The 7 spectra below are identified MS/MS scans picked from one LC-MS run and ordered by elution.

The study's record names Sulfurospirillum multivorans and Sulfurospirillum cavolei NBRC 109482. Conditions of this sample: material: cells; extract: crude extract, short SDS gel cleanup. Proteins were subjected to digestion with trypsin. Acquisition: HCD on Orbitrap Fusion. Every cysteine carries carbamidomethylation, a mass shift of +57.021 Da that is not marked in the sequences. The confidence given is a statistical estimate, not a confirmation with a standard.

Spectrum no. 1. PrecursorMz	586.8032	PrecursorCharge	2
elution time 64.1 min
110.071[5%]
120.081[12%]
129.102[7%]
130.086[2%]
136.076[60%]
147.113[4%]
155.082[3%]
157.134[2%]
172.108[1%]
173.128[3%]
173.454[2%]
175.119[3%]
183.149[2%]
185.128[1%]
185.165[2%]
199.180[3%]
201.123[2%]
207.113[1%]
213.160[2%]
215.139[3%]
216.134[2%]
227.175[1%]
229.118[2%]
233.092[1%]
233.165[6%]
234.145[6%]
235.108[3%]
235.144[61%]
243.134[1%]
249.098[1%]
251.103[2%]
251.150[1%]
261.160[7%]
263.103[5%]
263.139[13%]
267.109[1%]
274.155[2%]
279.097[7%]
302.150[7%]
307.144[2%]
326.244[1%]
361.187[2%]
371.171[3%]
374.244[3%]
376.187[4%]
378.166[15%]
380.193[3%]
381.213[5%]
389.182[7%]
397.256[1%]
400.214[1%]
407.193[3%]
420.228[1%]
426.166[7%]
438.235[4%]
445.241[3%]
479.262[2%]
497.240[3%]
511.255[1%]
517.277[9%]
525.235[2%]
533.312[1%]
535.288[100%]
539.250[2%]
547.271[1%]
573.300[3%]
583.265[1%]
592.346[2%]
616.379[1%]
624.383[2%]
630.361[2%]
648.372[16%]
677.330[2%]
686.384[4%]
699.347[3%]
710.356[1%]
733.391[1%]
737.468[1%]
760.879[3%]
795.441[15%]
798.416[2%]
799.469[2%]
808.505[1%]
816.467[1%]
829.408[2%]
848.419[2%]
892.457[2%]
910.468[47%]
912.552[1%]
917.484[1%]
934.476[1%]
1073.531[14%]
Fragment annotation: 147.113 (y1 +K); 234.145 (y2 +S); 381.213 (y3 +F); 438.235 (y4 +G); 535.288 (y5 +P); 648.372 (y6 +L); 795.441 (y7 +F); 910.468 (y8 +D); 1073.531 (y9 +Y); 263.139 (b2 +VY); 378.166 (b3 +D); 525.235 (b4 +F); 129.102 (y1-H2O); 130.086 (y1-NH3); 216.134 (y2-H2O); 420.228 (y4-H2O); 517.277 (y5-H2O); 630.361 (y6-H2O); 892.457 (y8-H2O); 235.144 (a2); 497.240 (a4); 155.082 (internal PG); 207.113 (internal FS-CO); 233.165 (internal FL-CO); 235.108 (internal FS); 251.103 (internal YD-CO); 261.160 (internal FL); 263.103 (internal DF); 279.097 (internal YD); 302.150 (internal PGF); 376.187 (internal DFL); 389.182 (internal PGFS); 426.166 (internal YDF); 539.250 (internal YDFL); 120.081 (F immonium); 136.076 (Y immonium)
Proposed sequence: VYDFLPGFSK
Confidence in the match: near certain
Mass error: +0.4 ppm | From protein: Bifunctional oligoribonuclease and PAP phosphatase (SMUL_0320, A0AA86AL49) | Stretches of unproven order: none

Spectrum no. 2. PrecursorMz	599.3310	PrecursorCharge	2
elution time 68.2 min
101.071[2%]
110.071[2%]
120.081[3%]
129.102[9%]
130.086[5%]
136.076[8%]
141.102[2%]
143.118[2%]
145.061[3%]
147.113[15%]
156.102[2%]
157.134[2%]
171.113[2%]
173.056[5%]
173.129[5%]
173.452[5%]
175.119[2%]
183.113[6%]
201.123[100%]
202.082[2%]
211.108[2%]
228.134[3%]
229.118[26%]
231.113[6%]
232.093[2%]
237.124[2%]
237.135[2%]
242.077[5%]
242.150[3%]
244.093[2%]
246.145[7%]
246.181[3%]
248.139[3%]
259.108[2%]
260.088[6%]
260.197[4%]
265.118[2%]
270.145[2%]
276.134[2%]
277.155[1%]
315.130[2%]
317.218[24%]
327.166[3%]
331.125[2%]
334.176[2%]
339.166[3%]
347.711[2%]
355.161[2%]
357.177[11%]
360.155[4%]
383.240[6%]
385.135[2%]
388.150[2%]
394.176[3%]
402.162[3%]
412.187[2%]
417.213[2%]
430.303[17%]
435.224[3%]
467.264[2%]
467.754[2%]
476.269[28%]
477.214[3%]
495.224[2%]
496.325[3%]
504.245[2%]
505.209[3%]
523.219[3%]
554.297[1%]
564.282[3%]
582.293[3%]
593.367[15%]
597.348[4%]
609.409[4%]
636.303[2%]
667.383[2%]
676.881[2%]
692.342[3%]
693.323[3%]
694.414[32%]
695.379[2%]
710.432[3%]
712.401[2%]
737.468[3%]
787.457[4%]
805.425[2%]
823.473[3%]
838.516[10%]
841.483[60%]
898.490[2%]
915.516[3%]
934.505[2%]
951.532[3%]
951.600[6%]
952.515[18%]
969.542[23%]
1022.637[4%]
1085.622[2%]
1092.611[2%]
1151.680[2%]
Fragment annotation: 147.113 (y1 +K); 260.197 (y2 +I); 317.218 (y3 +G); 430.303 (y4 +L); 593.367 (y5 +Y); 694.414 (y6 +T); 347.711 (y6++); 841.483 (y7 +F); 969.542 (y8 +Q); 229.118 (b2 +DL); 357.177 (b3 +Q); 504.245 (b4 +F); 129.102 (y1-H2O); 130.086 (y1-NH3); 823.473 (y7-H2O); 951.532 (y8-H2O); 952.515 (y8-NH3); 476.269 (y8-H2O++); 211.108 (b2-H2O); 339.166 (b3-H2O); 201.123 (a2); 143.118 (internal LG-CO); 171.113 (internal LG); 237.124 (internal TY-CO); 242.150 (internal LQ); 248.139 (internal QF-CO); 265.118 (internal TY); 276.134 (internal QF); 277.155 (internal YL); 334.176 (internal YLG); 394.176 (internal FTY-H2O); 412.187 (internal FTY); 435.224 (internal TYLG); 101.071 (Q immonium); 120.081 (F immonium); 136.076 (Y immonium)
Proposed sequence: DLQFTYLGIK
Confidence in the match: near certain
Mass error: +2.8 ppm | From protein: Ribonucleoside-diphosphate reductase (nrdA, A0AA86AKR6) | Stretches of unproven order: D1-L2

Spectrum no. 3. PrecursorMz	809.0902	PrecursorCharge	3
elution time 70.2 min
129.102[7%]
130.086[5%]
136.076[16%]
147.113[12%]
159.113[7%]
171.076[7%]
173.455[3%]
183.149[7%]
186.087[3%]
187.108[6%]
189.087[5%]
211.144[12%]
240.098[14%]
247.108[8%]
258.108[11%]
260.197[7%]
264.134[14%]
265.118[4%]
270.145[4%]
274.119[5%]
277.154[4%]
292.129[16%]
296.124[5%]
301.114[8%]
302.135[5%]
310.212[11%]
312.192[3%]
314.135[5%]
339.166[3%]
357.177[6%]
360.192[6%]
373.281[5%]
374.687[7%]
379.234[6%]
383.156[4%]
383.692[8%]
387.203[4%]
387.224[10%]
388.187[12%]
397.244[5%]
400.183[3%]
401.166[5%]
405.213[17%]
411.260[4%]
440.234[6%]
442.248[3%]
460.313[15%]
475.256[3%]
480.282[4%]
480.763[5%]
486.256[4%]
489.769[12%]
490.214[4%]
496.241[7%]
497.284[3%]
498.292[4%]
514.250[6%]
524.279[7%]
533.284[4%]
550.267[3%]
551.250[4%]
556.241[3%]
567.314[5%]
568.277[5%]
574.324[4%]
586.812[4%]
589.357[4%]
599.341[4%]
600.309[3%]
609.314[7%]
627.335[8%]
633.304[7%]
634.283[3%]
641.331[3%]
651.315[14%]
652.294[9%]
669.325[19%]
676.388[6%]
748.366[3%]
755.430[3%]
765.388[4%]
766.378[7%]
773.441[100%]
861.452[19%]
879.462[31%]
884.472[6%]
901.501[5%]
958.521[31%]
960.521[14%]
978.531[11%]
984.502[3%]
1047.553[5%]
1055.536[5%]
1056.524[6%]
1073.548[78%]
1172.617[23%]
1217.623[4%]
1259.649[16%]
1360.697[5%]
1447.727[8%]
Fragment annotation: 147.113 (y1 +K); 260.197 (y2 +L); 373.281 (y3 +L); 460.313 (y4 +S); 589.357 (y5 +E); 676.388 (y6 +S); 773.441 (y7 +P); 387.224 (y7++); 901.501 (y8 +Q); 958.521 (y9 +G); 1073.548 (y10 +D); 1172.617 (y11 +V); 586.812 (y11++); 1259.649 (y12 +S); 1360.697 (y13 +T); 1447.727 (y14 +S); 292.129 (b2 +QY); 405.213 (b3 +I); 568.277 (b4 +Y); 669.325 (b5 +T); 766.378 (b6 +P); 879.462 (b7 +L); 978.531 (b8 +V); 129.102 (y1-H2O); 130.086 (y1-NH3); 755.430 (y7-H2O); 884.472 (y8-NH3); 442.248 (y8-H2O++); 1055.536 (y10-H2O); 1056.524 (y10-NH3); 765.388 (y15-NH3++); 274.119 (b2-H2O); 387.203 (b3-H2O); 388.187 (b3-NH3); 550.267 (b4-H2O); 551.250 (b4-NH3); 651.315 (b5-H2O); 652.294 (b5-NH3); 748.366 (b6-H2O); 861.452 (b7-H2O); 960.521 (b8-H2O); 1047.553 (b9-H2O); 264.134 (a2); 641.331 (a5); 159.113 (internal VS-CO); 171.076 (internal ST-H2O); 183.149 (internal PL-CO); 186.087 (internal GQ); 187.108 (internal VS); 189.087 (internal ST); 211.144 (internal PL); 247.108 (internal YT-H2O); 265.118 (internal YT); 277.154 (internal YI); 296.124 (internal PSE-H2O); 301.114 (internal DGQ); 302.135 (internal SVD); 310.212 (internal PLV); 312.192 (internal TPL); 314.135 (internal PSE); 397.244 (internal PLVS); 400.183 (internal VDGQ); 401.166 (internal PSES); 411.260 (internal TPLV); 475.256 (internal IYTP); 498.292 (internal PLVST); 514.250 (internal PSESL); 627.335 (internal PSESLL); 136.076 (Y immonium)
Proposed sequence: QYIYTPLVSTSVDGQPSESLLK
Confidence in the match: near certain
Mass error: +2.6 ppm | From protein: Porin (SMUL_3013, A0AA86DZD5) | Stretches of unproven order: Q1-Y2

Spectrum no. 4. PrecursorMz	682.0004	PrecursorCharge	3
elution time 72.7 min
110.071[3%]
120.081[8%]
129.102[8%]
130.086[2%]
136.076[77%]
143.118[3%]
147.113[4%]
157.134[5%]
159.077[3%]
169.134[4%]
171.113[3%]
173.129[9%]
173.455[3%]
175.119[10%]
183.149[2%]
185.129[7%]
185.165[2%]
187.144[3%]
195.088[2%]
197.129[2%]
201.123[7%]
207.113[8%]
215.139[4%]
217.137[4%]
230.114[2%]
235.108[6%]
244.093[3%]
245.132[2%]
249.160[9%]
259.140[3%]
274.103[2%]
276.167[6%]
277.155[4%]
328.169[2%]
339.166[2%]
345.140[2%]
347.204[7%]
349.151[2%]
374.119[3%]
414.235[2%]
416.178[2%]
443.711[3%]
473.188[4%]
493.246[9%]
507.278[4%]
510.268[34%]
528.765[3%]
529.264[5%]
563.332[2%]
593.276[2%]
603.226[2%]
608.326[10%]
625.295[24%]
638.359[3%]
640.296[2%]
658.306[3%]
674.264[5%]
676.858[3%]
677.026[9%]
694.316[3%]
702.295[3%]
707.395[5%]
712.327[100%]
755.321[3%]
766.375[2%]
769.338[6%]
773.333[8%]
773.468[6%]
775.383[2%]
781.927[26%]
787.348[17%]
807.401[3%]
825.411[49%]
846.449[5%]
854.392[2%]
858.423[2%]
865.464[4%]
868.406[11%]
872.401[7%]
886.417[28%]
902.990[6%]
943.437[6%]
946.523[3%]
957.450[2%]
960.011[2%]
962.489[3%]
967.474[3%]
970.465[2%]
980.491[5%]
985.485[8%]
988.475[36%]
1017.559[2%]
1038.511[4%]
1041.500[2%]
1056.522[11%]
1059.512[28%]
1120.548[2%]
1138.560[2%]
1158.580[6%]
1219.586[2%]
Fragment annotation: 175.119 (y1 +R); 276.167 (y2 +T); 347.204 (y3 +A); 510.268 (y4 +Y); 625.295 (y5 +D); 712.327 (y6 +S); 825.411 (y7 +L); 988.475 (y8 +Y); 1059.512 (y9 +A); 1158.580 (y10 +V); 185.129 (b2 +IA); 414.235 (b4 +TQ); 529.264 (b5 +D); 658.306 (b6 +E); 787.348 (b7 +E); 886.417 (b8 +V); 985.485 (b9 +V); 1056.522 (b10 +A); 1219.586 (b11 +Y); 259.140 (y2-NH3); 493.246 (y4-NH3); 694.316 (y6-H2O); 807.401 (y7-H2O); 970.465 (y8-H2O); 1041.500 (y9-H2O); 957.450 (y17-NH3++); 640.296 (b6-H2O); 769.338 (b7-H2O); 868.406 (b8-H2O); 967.474 (b9-H2O); 1038.511 (b10-H2O); 157.134 (a2); 858.423 (a8); 143.118 (internal VA-CO); 171.113 (internal VA); 173.129 (internal LS-CO); 201.123 (internal LS); 207.113 (internal AY-CO); 230.114 (internal TQ); 235.108 (internal AY); 244.093 (internal QD); 249.160 (internal YL-CO); 277.155 (internal YL); 345.140 (internal TQD); 374.119 (internal DEE); 416.178 (internal ATQD); 473.188 (internal DEEV); 136.076 (Y immonium)
Proposed sequence: IATQDEEVVAYLSDYATR
Confidence in the match: near certain
Mass error: -0.1 ppm | From protein: Replicative DNA helicase (SMUL_2232, A0AA86E099) | Stretches of unproven order: I1-A2, T3-Q4

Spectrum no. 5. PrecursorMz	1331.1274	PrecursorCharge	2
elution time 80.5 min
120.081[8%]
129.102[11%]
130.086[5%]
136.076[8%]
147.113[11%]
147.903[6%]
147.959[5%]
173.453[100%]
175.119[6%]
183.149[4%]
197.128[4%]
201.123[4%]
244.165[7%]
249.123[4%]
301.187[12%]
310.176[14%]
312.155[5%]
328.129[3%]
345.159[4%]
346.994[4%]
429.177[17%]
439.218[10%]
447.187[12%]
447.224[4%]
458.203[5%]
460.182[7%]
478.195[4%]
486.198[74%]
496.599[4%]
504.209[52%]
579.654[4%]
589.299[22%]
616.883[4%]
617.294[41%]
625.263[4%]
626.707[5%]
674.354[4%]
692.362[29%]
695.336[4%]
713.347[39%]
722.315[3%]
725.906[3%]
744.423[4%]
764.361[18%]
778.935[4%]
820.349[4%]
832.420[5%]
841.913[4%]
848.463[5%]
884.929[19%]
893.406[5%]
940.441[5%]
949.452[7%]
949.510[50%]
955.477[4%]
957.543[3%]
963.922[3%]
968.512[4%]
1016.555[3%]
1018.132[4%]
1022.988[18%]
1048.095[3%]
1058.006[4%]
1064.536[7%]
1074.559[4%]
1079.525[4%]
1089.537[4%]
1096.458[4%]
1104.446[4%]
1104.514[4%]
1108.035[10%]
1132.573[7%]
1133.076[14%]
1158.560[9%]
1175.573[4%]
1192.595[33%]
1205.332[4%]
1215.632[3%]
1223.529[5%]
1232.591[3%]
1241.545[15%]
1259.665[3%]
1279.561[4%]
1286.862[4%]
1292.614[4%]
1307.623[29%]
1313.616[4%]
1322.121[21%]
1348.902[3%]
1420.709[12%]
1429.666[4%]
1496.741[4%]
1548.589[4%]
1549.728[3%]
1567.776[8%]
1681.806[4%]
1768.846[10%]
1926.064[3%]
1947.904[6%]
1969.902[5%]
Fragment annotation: 147.113 (y1 +K); 310.176 (y2 +Y); 439.218 (y3 +E); 692.362 (y6 +PGV); 848.463 (y7 +R); 949.510 (y8 +T); 1064.536 (y9 +D); 1192.595 (y10 +Q); 1307.623 (y11 +D); 1420.709 (y12 +I); 1567.776 (y13 +F); 1681.806 (y14 +N); 1768.846 (y15 +S); 884.929 (y15++); 949.452 (y16++ +E); 1022.988 (y17++ +F); 1079.525 (y18++ +I); 1108.035 (y19++ +G); 1158.560 (y20++ +T); 447.187 (b4); 504.209 (b5 +G); 617.294 (b6 +I); 764.361 (b7 +F); 893.406 (b8 +E); 1241.545 (b11 +SNF); 1969.902 (b17); 129.102 (y1-H2O); 130.086 (y1-NH3); 674.354 (y6-H2O); 1175.573 (y10-NH3); 940.441 (y16-H2O++); 328.129 (b3-H2O); 429.177 (b4-H2O); 486.198 (b5-H2O); 1223.529 (b11-H2O); 589.299 (a6); 1322.121 (p-H2O++); 249.123 (internal FT); 447.224 (internal GIFE); 478.195 (internal FESN); 120.081 (F immonium); 136.076 (Y immonium)
Proposed sequence: [Gln->pyro-Glu]-QSFTGIFESNFIDQDTRPGVEYK
Confidence in the match: near certain
Mass error: +0.3 ppm | From protein: Fibronectin domain-containing lipoprotein (SMUL_0845, A0AA86AM29) | Stretches of unproven order: Q1-F3, P18-V20

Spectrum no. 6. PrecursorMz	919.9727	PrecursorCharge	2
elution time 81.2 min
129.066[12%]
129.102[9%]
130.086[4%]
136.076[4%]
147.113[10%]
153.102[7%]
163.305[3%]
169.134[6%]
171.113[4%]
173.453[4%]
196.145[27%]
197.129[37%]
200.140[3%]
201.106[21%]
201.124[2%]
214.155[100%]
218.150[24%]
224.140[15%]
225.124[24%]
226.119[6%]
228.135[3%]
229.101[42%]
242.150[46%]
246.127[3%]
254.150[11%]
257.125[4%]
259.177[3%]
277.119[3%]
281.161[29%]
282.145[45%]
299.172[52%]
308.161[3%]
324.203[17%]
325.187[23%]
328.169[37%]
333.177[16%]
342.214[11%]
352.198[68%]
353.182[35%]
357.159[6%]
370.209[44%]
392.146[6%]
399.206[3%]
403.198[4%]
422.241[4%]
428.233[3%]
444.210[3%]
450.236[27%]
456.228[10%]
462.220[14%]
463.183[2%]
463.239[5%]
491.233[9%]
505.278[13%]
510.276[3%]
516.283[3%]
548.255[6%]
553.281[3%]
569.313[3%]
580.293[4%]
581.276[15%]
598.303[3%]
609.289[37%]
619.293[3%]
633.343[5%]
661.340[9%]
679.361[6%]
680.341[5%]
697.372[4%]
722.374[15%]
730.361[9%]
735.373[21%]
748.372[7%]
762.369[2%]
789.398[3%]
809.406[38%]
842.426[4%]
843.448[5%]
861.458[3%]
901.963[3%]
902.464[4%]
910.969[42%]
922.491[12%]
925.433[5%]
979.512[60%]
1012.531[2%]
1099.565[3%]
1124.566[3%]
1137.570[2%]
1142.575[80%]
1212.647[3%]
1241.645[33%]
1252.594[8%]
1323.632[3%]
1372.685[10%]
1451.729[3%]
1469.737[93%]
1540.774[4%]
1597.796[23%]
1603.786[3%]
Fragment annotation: 147.113 (y1 +K); 218.150 (y2 +A); 333.177 (y3 +D); 462.220 (y4 +E); 609.289 (y5 +F); 722.374 (y6 +I); 809.406 (y7 +S); 922.491 (y8 +L); 979.512 (y9 +G); 1142.575 (y10 +Y); 1241.645 (y11 +V); 1372.685 (y12 +M); 1469.737 (y13 +P); 735.373 (y13++); 1540.774 (y14 +A); 1597.796 (y15 +G); 242.150 (b2 +QI); 299.172 (b3 +G); 370.209 (b4 +A); 598.303 (b6 +PM); 697.372 (b7 +V); 129.102 (y1-H2O); 130.086 (y1-NH3); 200.140 (y2-H2O); 201.124 (y2-NH3); 444.210 (y4-H2O); 1124.566 (y10-H2O); 1451.729 (y13-H2O); 224.140 (b2-H2O); 225.124 (b2-NH3); 281.161 (b3-H2O); 282.145 (b3-NH3); 352.198 (b4-H2O); 353.182 (b4-NH3); 450.236 (b5-NH3); 580.293 (b6-H2O); 581.276 (b6-NH3); 679.361 (b7-H2O); 680.341 (b7-NH3); 842.426 (b8-H2O); 1012.531 (b10-H2O); 1099.565 (b11-H2O); 1212.647 (b12-H2O); 1603.786 (b15-H2O); 214.155 (a2); 342.214 (a4); 910.969 (p-H2O++); 129.066 (internal GA); 171.113 (internal IG); 201.106 (internal PM-CO); 226.119 (internal GAP); 229.101 (internal PM); 277.119 (internal FE); 328.169 (internal PMV); 357.159 (internal GAPM); 392.146 (internal FED); 399.206 (internal APMV); 463.183 (internal FEDA); 491.233 (internal PMVY); 548.255 (internal PMVYG); 661.340 (internal PMVYGL); 136.076 (Y immonium)
Proposed sequence: QIGAPMVYGLSIFEDAK
Confidence in the match: near certain
Mass error: +1.3 ppm | From protein: Extracellular solute-binding protein, family 1 (SMUL_2868, A0AA86ANI4) | Stretches of unproven order: Q1-I2

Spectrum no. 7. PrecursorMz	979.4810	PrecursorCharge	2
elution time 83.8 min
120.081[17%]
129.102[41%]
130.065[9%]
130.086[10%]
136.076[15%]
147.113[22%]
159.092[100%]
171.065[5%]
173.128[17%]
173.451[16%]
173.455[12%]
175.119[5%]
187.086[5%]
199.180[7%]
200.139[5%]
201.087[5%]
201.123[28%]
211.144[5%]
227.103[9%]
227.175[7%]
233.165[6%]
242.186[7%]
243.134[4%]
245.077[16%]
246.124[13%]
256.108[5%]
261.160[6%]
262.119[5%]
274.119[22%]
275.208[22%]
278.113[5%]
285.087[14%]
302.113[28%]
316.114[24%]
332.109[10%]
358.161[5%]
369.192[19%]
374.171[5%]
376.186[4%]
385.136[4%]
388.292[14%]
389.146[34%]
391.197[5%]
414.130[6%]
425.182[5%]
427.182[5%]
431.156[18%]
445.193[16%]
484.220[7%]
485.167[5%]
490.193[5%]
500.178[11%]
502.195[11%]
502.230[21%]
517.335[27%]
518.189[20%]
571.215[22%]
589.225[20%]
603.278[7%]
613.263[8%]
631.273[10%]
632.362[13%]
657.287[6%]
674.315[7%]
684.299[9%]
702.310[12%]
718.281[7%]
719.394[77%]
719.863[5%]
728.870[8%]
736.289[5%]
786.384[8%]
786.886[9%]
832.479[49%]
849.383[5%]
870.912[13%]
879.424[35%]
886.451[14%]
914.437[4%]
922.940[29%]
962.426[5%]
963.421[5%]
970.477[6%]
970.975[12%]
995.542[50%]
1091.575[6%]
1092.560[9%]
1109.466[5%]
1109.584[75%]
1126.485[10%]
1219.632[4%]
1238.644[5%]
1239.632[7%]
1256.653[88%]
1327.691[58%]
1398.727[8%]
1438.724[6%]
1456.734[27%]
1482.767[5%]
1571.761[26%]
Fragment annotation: 147.113 (y1 +K); 275.208 (y2 +K); 388.292 (y3 +L); 517.335 (y4 +E); 632.362 (y5 +D); 719.394 (y6 +S); 832.479 (y7 +I); 995.542 (y8 +Y); 1109.584 (y9 +N); 1256.653 (y10 +F); 1327.691 (y11 +A); 1456.734 (y12 +E); 728.870 (y12++); 1571.761 (y13 +D); 786.384 (y13++); 879.424 (y14++ +W); 922.940 (y15++ +S); 201.123 (b2 +IS); 502.230 (b4 +WD); 631.273 (b5 +E); 702.310 (b6 +A); 849.383 (b7 +F); 963.421 (b8 +N); 1126.485 (b9 +Y); 129.102 (y1-H2O); 130.086 (y1-NH3); 1091.575 (y9-H2O); 1092.560 (y9-NH3); 1238.644 (y10-H2O); 1239.632 (y10-NH3); 1438.724 (y12-H2O); 719.863 (y12-H2O++); 870.912 (y14-NH3++); 369.192 (b3-H2O); 484.220 (b4-H2O); 613.263 (b5-H2O); 684.299 (b6-H2O); 1109.466 (b9-NH3); 173.128 (a2); 603.278 (a5); 674.315 (a6); 970.477 (p-H2O++); 970.975 (p-NH3++); 201.087 (internal EA); 242.186 (internal LK); 243.134 (internal EL); 245.077 (internal DE); 246.124 (internal SW-CO); 256.108 (internal SW-H2O); 262.119 (internal FN); 274.119 (internal SW); 278.113 (internal NY); 302.113 (internal WD); 316.114 (internal DEA); 332.109 (internal SDE); 358.161 (internal DEL); 389.146 (internal SWD); 391.197 (internal NYI); 425.182 (internal FNY); 431.156 (internal WDE); 445.193 (internal ISDE); 502.195 (internal WDEA); 518.189 (internal SWDE); 120.081 (F immonium); 136.076 (Y immonium); 159.092 (W immonium); 786.886 (y13++ 13C)
Proposed sequence: ISWDEAFNYISDELKK
Confidence in the match: near certain
Mass error: +0.3 ppm | From protein: Molybdopterin oxidoreductase, chain A (SMUL_0274, A0AA86AIZ4) | Stretches of unproven order: none